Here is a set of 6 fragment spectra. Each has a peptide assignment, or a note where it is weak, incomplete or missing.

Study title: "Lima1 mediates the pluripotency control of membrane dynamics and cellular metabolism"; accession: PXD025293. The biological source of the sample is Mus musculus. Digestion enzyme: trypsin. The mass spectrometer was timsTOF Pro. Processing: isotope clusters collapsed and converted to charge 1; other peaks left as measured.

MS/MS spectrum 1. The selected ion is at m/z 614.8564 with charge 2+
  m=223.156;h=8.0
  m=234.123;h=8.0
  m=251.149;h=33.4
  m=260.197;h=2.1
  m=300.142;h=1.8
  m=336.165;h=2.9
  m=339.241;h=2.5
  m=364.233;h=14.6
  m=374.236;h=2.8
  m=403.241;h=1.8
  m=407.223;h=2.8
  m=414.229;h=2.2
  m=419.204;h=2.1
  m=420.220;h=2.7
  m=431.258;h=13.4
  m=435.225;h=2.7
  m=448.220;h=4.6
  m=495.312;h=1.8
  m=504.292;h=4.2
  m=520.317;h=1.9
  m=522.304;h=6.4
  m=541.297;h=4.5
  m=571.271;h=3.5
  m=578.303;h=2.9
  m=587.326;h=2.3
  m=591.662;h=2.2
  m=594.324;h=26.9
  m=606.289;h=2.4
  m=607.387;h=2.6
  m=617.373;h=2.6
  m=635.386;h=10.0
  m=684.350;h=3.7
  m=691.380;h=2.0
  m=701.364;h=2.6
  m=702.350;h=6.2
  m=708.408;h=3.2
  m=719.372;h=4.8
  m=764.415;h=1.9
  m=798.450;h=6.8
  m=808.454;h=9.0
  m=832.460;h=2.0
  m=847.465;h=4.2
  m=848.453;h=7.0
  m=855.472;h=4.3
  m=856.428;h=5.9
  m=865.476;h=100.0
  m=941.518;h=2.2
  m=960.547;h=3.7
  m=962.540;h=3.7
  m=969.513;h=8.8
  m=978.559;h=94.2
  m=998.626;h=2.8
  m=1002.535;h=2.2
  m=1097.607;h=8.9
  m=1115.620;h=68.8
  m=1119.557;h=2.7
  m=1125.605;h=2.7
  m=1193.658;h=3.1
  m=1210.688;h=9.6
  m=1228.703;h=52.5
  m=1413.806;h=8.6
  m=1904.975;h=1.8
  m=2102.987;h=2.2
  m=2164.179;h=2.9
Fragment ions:
a2 223.156
b2 251.149
y2 260.197
b3 364.233
y3 374.236
b4-H2O 403.241
y4-NH3 414.229
y4 431.258
GTIY internal 435.225
IYGN internal 448.220
b5-H2O 504.292
b5 522.304
y5 594.324
a6 607.387
b6-H2O 617.373
b6 635.386
b7 798.450
y7 808.454
y8-H2O 847.465
y8-NH3 848.453
b8 855.472
y8 865.476
a9 941.518
y9-H2O 960.547
b9 969.513
y9 978.559
y10-H2O 1097.607
y10 1115.620
precursor 1228.703
Ranking:
- LHIGTIYGNLK	0.99
PTMs: none
Source protein: Alanine--tRNA ligase, cytoplasmic (Aars1, Q8BGQ7)

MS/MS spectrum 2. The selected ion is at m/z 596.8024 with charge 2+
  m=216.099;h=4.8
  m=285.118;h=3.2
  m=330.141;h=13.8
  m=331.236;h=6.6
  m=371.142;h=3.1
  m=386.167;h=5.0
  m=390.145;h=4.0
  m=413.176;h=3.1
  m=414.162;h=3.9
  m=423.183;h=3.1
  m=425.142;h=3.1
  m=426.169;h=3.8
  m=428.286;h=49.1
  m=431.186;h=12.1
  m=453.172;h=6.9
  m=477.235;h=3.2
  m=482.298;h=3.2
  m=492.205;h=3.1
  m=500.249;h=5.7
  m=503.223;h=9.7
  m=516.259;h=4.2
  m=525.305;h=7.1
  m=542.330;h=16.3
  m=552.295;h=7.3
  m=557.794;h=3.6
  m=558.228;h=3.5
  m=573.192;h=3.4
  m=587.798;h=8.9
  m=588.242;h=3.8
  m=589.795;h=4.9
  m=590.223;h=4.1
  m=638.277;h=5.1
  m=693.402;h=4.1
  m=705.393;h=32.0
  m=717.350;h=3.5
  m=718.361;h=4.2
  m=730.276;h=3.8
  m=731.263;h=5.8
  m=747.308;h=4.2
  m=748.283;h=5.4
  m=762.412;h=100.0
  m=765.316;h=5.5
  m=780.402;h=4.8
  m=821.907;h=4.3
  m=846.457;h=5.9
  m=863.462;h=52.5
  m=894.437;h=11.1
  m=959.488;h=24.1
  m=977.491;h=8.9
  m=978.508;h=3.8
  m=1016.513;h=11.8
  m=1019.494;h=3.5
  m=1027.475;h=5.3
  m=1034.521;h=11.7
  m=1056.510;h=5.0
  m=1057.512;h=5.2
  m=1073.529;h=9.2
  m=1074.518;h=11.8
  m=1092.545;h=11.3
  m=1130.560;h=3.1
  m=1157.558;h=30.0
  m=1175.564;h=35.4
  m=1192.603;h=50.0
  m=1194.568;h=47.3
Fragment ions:
b2 216.099
b3 330.141
b4-H2O 413.176
b4-NH3 414.162
b4 431.186
precursor-H2O²⁺ 587.798
y6 762.412
y7 863.462
y8-H2O 959.488
y8 977.491
Ranking:
- NTNTSDVWKK	0.35

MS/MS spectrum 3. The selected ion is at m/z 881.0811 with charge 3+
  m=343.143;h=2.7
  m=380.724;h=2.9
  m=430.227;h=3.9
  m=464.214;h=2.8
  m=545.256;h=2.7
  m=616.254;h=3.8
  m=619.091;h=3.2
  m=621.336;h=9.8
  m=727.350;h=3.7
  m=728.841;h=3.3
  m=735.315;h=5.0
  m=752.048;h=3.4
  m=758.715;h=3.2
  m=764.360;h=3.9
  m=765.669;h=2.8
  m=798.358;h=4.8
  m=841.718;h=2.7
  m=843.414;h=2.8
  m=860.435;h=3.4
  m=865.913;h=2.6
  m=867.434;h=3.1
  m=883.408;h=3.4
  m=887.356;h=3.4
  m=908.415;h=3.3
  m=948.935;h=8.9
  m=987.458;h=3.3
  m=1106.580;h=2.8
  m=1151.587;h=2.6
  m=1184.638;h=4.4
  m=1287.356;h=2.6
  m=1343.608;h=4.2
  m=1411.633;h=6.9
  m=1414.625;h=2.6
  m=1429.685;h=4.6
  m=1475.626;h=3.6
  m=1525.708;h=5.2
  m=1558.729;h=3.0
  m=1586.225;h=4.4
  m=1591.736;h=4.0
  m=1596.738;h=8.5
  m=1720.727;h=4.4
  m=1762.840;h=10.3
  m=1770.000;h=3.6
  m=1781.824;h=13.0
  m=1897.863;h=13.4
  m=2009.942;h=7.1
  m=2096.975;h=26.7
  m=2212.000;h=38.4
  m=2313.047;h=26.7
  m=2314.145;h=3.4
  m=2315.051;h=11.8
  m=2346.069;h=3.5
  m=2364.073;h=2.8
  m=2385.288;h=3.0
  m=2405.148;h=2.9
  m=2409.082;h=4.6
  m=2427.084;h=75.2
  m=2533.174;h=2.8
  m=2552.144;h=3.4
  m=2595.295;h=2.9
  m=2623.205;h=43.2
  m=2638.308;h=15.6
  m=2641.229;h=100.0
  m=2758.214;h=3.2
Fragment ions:
b4 430.227
b5 545.256
y5 621.336
y7 883.408
y15²⁺ 948.935
y11 1411.633
y14 1781.824
y16 2009.942
y17 2096.975
y18 2212.000
y19 2313.047
y20-H2O 2409.082
y20 2427.084
precursor 2641.229
Ranking:
- TLNTDSLDWALYDHLM(+15.99)DFLADR	0.90
PTMs: oxidation on M16
Source protein: Complement component 1 Q subcomponent-binding protein, mitochondrial (C1qbp, O35658)

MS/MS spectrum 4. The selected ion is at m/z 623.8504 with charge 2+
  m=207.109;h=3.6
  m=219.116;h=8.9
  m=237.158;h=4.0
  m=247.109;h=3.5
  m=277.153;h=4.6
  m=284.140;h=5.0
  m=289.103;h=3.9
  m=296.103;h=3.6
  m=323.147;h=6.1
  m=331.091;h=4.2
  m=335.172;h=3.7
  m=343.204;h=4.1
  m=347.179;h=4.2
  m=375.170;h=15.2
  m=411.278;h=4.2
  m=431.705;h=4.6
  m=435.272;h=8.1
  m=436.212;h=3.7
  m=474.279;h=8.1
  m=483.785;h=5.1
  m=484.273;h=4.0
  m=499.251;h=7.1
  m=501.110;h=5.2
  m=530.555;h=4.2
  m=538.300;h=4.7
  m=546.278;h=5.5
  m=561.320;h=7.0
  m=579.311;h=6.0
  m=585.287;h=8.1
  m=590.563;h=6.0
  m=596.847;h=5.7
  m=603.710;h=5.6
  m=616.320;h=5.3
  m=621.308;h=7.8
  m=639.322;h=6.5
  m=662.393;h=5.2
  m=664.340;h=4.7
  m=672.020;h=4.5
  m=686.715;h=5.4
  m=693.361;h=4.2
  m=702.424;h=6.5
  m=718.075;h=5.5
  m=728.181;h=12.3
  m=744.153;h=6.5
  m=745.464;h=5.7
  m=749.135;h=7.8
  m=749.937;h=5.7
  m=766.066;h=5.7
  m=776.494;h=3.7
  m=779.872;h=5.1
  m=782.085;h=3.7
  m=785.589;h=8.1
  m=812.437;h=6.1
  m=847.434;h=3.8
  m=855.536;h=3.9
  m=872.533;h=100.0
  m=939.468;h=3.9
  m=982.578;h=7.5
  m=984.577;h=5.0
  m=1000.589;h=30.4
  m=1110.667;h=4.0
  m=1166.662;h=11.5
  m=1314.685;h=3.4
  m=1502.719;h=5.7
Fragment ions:
a2 219.116
b2 247.109
a3 347.179
b3 375.170
y3 435.272
y5 662.393
b7 812.437
y7 872.533
y8 1000.589
Ranking:
- M(+15.99)VQPINLIFR	0.40

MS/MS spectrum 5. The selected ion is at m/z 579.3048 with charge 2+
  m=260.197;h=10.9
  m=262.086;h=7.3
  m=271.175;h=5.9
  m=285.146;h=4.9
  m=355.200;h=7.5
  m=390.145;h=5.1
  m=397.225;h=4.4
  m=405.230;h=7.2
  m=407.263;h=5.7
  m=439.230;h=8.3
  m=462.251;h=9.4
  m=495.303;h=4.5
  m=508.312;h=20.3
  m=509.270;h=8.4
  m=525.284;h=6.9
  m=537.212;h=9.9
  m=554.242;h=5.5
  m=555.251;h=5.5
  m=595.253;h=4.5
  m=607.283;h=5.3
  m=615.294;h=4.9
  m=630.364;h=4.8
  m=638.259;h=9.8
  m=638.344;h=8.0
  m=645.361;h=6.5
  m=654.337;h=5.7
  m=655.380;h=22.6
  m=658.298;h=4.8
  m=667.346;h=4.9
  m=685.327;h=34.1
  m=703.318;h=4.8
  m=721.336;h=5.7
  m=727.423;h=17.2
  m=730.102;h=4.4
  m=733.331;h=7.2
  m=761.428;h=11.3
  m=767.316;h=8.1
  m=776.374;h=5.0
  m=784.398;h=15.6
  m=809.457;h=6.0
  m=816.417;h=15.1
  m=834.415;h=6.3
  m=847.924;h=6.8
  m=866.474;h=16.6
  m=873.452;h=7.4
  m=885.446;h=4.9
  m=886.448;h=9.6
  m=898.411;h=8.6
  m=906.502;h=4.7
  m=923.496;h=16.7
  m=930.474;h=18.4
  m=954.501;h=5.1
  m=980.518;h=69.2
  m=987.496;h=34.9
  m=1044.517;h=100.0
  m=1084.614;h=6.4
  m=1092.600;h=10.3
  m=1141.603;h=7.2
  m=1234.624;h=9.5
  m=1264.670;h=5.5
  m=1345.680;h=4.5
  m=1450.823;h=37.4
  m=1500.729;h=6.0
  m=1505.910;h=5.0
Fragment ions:
y2 260.197
GGM(+15.99) internal 262.086
y6-NH3²⁺ 355.200
y3 407.263
b6-CH4SO 439.230
y4 508.312
y5 655.380
b8-H2O 733.331
y7-CH4SO 809.457
b9-CH4SO 834.415
y8-CH4SO 866.474
y7 873.452
b9 898.411
y9-CH4SO 923.496
y8 930.474
y10-CH4SO 980.518
y9 987.496
y10 1044.517
Ranking:
- IGGGM(+15.99)AFTFLK	0.99
PTMs: oxidation on M5
Source protein: Phosphoglycerate kinase 1 (Pgk1, P09411)

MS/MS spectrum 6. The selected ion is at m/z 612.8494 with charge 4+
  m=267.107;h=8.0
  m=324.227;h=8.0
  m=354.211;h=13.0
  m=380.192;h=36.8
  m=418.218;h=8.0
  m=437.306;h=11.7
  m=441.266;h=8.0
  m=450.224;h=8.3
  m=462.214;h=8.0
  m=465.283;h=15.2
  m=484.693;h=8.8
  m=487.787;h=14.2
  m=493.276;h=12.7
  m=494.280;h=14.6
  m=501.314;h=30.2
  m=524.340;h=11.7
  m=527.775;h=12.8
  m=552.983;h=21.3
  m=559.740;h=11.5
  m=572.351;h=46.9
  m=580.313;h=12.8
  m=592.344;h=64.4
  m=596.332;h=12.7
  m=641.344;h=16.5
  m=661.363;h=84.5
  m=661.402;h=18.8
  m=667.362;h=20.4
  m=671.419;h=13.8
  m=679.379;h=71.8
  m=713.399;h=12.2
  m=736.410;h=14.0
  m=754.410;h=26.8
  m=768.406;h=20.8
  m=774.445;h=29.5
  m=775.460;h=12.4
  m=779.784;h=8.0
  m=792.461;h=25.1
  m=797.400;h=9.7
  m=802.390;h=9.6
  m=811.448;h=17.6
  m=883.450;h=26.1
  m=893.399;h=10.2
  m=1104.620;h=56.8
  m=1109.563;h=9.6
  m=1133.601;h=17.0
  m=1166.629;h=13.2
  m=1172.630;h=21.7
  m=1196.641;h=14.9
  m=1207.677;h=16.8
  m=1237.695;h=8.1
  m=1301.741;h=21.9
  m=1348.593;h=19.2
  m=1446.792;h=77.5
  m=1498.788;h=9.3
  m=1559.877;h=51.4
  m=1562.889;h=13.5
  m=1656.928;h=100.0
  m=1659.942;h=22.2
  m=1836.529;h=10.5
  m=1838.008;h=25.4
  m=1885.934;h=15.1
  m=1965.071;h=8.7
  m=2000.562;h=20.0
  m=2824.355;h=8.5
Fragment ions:
b2 267.107
IPL internal 324.227
y3 354.211
b3 380.192
a4 465.283
b4 493.276
PLLIS internal 524.340
y15³⁺ 552.983
b5 592.344
b18³⁺ 661.363
PLLISH internal 661.402
y12²⁺ 667.362
b6 679.379
y7 754.410
b7-H2O 774.445
b7 792.461
y8 883.450
y10 1133.601
y13 1446.792
y14 1559.877
y15 1656.928
Ranking:
- EHLLVSIPLLISHLEAESIVVH	0.98
PTMs: none
Source protein: Exportin-2 (Cse1l, Q9ERK4)